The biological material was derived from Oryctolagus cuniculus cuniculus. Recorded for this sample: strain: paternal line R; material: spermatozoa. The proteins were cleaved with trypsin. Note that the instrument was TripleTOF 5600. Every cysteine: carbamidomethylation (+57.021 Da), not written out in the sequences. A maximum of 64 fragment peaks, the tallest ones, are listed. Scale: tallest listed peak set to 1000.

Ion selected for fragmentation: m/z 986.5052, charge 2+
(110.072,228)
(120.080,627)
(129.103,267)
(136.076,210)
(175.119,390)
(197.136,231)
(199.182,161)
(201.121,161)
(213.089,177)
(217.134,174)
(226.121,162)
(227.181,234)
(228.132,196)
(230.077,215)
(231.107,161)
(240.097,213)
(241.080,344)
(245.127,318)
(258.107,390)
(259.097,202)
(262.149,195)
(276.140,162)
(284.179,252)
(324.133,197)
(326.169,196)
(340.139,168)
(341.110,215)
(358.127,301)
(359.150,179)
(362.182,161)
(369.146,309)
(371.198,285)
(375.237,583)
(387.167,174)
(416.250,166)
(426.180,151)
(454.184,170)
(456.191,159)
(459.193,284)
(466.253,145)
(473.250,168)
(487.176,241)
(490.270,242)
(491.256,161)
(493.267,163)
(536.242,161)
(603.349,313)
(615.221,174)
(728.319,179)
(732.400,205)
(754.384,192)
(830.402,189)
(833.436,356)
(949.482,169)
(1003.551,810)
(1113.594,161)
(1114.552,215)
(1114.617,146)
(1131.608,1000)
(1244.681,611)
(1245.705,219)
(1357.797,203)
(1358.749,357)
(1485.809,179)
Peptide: NDQEQLLQGITELDISR
P(correct): 0.99
PTMs: none
Bonds covered: 12 of 16
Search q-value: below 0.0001
Observed mass: 1970.996 Da
Residues the ladder does not order: N1-D2, Q3-E4, Q5-L6, G9-I10
Explained peaks:
m/z 175.119: y1
m/z 230.077: b2
m/z 240.097: internal QE-H2O
m/z 245.127: y2-NH3
m/z 258.107: internal QE
m/z 262.149: y2
m/z 341.110: b3-NH3
m/z 375.237: y3
m/z 487.176: b4
m/z 490.270: y4
m/z 493.267: y9-H2O^2
m/z 603.349: y5
m/z 728.319: b6
m/z 732.400: y6
m/z 833.436: y7
m/z 1003.551: y9
m/z 1113.594: y10-H2O
m/z 1114.552: y10-NH3
m/z 1131.608: y10
m/z 1244.681: y11
m/z 1485.809: y13